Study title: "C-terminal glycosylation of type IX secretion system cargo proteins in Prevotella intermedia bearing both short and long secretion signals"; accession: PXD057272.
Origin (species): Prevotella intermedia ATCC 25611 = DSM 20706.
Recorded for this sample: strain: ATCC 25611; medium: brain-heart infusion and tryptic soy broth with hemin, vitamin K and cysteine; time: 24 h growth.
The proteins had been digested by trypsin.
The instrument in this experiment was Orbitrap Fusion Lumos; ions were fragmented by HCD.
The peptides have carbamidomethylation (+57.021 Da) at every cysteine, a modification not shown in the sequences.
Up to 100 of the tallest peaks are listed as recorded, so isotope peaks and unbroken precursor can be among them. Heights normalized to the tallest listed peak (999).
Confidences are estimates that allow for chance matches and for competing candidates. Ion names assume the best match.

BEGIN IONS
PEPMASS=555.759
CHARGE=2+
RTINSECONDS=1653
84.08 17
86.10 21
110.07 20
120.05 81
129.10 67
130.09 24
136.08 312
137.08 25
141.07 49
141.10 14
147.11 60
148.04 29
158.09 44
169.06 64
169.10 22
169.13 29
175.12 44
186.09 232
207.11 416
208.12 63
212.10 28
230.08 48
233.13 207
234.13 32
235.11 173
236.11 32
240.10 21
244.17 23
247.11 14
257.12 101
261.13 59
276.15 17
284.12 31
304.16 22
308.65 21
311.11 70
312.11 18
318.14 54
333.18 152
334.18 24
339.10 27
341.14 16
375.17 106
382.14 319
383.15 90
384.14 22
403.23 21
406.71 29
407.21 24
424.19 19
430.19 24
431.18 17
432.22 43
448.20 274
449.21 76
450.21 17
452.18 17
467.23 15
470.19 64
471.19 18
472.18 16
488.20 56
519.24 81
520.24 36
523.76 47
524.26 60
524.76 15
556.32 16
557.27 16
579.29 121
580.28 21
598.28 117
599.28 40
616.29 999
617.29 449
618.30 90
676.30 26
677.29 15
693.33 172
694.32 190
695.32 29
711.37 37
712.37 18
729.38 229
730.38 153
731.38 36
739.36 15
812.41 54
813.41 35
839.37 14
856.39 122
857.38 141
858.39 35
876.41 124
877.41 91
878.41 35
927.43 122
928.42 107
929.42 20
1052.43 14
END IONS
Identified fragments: 147.11 [y1] | 276.15 [y2] | 333.18 [y3] | 448.20 [y4] | 519.24 [y5] | 616.29 [y6] | 308.65 [y6++] | 729.38 [y7] | 876.41 [y8] | 235.11 [b2] | 382.14 [b3] | 129.10 [y1-H2O] | 130.09 [y1-NH3] | 430.19 [y4-H2O] | 431.18 [y4-NH3] | 598.28 [y6-H2O] | 711.37 [y7-H2O] | 812.41 [y8-CH4SO] | 318.14 [b3-CH4SO] | 207.11 [a2] | 523.76 [precursor-CH4SO++] | 141.10 [int(PA-CO)] | 169.10 [int(PA)] | 233.13 [int(M(+15.99)I-CO)] | 261.13 [int(M(+15.99)I)] | 284.12 [int(PAD)] | 311.11 [int(YM(+15.99))] | 341.14 [int(PADG)] | 424.19 [int(YM(+15.99)I)] | 470.19 [int(PADGE)] | 84.08 [imm. K-NH3] | 86.10 [imm. L/I] | 136.08 [imm. Y] | 137.08 [imm. Y iso1] | 208.12 [a2 iso1] | 234.13 [int(M(+15.99)I-CO) iso1] | 236.11 [b2 iso1] | 312.11 [int(YM(+15.99)) iso1] | 334.18 [y3 iso1] | 383.15 [b3 iso1] | 449.21 [y4 iso1] | 450.21 [y4 iso2] | 471.19 [int(PADGE) iso1] | 520.24 [y5 iso1] | 524.26 [precursor-CH4SO++ iso1] | 524.76 [precursor-CH4SO++ iso2] | 599.28 [y6-H2O iso1] | 617.29 [y6 iso1] | 618.30 [y6 iso2] | 712.37 [y7-H2O iso1] | 730.38 [y7 iso1] | 731.38 [y7 iso2] | 813.41 [y8-CH4SO iso1] | 877.41 [y8 iso1] | 878.41 [y8 iso2]
Best match: AYM(+15.99)IPADGEK, 0.99
PTMs: oxidation on M3 | Theoretical neutral mass: 1109.5063 Da | Precursor neutral mass: 1109.503 Da